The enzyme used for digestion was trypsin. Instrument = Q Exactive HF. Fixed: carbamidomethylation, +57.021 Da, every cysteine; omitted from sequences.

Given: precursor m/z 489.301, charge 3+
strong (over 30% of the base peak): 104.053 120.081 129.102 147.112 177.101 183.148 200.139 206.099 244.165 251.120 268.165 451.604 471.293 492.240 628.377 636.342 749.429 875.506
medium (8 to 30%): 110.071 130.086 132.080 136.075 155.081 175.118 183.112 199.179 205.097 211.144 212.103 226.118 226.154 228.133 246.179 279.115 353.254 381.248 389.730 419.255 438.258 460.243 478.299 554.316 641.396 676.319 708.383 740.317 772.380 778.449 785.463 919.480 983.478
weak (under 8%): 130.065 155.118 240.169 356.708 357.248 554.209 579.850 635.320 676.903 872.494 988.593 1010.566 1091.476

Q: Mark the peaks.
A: 147.11: y1 +K, 246.18: y2 +V, 471.29: y4 +PQ, 641.40: y6 +GL, 778.45: y7 +H, 389.73: y7²⁺, 875.51: y8 +P, 438.26: y8²⁺, 988.59: y9 +L, 579.85: y11²⁺ +GI, 628.38: y12²⁺ +P, 419.26: y12³⁺, 676.90: y13²⁺ +P, 451.60: y13³⁺, 211.14: b2 +LP, 478.30: b5 +PGI, 129.10: y1-H2O, 130.09: y1-NH3, 183.15: a2, 268.17: internal-PGI, 381.25: internal-PGIL, 110.07: Imm-H

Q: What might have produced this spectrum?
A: LPPGILPHGLPQVK, 99%
Further peaks fit a co-eluting peptide: MFGFPNHM[+15.9949]MLPK (3+, m/z 489.23): 244.17: y2, 279.12: b2, 357.25: y3, 635.32: y5, 772.38: y6, 983.48: y8